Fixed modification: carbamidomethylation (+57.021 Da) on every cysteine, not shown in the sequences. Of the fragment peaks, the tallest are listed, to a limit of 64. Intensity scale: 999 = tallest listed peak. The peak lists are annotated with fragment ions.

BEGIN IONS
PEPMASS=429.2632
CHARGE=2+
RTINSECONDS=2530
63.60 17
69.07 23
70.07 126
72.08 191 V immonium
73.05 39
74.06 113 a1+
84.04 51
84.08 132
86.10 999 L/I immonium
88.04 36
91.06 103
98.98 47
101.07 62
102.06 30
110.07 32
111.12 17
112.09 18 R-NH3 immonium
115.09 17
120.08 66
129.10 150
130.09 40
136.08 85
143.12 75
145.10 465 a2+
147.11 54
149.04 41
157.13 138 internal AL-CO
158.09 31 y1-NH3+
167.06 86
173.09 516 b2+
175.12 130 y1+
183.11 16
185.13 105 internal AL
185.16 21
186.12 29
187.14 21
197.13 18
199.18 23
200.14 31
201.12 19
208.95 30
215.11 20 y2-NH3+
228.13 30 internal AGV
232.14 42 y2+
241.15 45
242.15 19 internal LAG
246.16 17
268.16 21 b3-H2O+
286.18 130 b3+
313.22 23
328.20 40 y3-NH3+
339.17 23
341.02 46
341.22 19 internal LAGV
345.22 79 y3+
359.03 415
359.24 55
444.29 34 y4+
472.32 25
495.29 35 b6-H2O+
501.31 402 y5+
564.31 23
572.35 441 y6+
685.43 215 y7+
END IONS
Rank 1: TALAGVLGR - near certain, 99%
Chemical formula: C37H68N12O11; Precursor mass error: -1.4 ppm; Share of listed intensity explained: 66%; Cleavages seen: 7 of 8; Observed mass: 856.512 Da; Order not fixed by the main ion series: T1-A2

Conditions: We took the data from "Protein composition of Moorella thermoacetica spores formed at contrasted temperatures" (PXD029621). Sample: Moorella thermoacetica ATCC 39073. The protein sample was treated with trypsin for digestion. The measurements used Exactive Plus as the mass spectrometer and HCD for fragmentation.